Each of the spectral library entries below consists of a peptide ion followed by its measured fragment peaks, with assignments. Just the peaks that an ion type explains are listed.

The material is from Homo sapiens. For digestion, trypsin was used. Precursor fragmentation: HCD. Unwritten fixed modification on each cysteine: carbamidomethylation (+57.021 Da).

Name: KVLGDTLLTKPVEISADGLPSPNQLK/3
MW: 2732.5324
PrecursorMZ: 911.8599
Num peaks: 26
129.102 72 y1-H2O
147.112 6 y1
200.175 4 a2
211.143 6 b2-NH3
228.170 8 b2
260.195 6 y2
325.221 6 internal KPV
326.170 26 internal PVE
340.160 10 internal PNQ
341.253 9 b3
387.185 9 internal LGDT
388.254 5 y3
392.219 7 y7 2+
439.252 8 internal PVEI
453.242 6 internal PNQL
513.297 9 b5
524.241 8 internal PSPNQ
582.318 8 y5-NH3
599.349 40 y5
614.345 7 b6
637.328 12 internal PSPNQL
686.375 5 y6
727.432 14 b7
766.398 6 y7-NH3
783.433 100 y7
941.561 13 b9
Confidence: 0.90